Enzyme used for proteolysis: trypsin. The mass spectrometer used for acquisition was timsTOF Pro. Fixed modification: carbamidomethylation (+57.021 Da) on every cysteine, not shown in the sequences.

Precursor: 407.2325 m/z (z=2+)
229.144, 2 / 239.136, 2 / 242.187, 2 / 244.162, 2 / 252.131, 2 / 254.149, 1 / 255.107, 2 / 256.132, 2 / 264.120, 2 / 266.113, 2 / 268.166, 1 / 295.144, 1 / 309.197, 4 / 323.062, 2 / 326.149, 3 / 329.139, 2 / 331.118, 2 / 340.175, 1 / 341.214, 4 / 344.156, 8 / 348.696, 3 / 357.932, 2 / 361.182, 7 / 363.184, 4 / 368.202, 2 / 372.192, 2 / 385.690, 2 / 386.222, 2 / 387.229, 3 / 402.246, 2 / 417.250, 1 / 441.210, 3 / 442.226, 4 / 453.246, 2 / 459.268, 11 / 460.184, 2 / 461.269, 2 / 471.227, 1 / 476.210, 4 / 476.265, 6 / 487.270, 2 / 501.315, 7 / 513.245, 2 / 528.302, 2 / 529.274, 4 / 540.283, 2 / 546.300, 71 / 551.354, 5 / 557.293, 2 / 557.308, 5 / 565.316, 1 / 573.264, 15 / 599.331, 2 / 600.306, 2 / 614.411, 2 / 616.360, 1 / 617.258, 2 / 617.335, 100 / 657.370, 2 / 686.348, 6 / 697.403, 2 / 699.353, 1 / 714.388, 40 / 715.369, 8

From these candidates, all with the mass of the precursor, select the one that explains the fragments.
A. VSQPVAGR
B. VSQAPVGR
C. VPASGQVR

Selected: C, VPASGQVR. Number of matched b and y ions: 2 for A, 1 for B and 7 for C.

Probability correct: 0.99
Labelled peaks: y3 402.246; y4 459.268; y5 546.300; y6 617.335; y7 714.388; b3 268.166; b6 540.283; y5-NH3 529.274; y6-H2O 599.331; y6-NH3 600.306; y7-H2O²⁺ 348.696; internal ASGQ 344.156; internal PASGQ 441.210